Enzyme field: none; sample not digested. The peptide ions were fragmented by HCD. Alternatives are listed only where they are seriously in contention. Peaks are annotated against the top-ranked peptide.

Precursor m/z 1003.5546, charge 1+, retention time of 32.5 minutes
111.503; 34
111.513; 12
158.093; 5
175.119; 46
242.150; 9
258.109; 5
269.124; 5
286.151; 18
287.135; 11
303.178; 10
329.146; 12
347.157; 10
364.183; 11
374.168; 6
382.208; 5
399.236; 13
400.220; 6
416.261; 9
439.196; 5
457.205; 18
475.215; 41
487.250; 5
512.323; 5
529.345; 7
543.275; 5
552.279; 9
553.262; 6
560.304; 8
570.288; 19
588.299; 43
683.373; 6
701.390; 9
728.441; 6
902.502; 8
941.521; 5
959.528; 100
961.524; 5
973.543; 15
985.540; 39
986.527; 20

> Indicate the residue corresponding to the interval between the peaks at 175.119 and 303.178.
The residue mass of glutamine (Q) is 128.059, which matches the gap of 128.059.

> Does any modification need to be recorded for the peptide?
No reportable modification.

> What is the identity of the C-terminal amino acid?
Arginine, i.e. R.

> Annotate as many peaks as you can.
| m/z | ion |
|---|---|
| 175.119 | y1 |
| 303.178 | y2 |
| 416.261 | y3 |
| 529.345 | y4 |
| 728.441 | y6 |
| 902.502 | y8 |
| 347.157 | b4 |
| 475.215 | b5 |
| 588.299 | b6 |
| 701.390 | b7 |
| 512.323 | y4-NH3 |
| 329.146 | b4-H2O |
| 457.205 | b5-H2O |
| 570.288 | b6-H2O |
| 683.373 | b7-H2O |
| 560.304 | a6 |
| 985.540 | precursor-H2O |
| 986.527 | precursor-NH3 |
| 242.150 | internal QI |
| 269.124 | internal SAQ-H2O |
| 287.135 | internal SAQ |
| 374.168 | internal SSAQ |
| 400.220 | internal SAQI |

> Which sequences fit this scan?
TSSAQIIQR - confident, 99%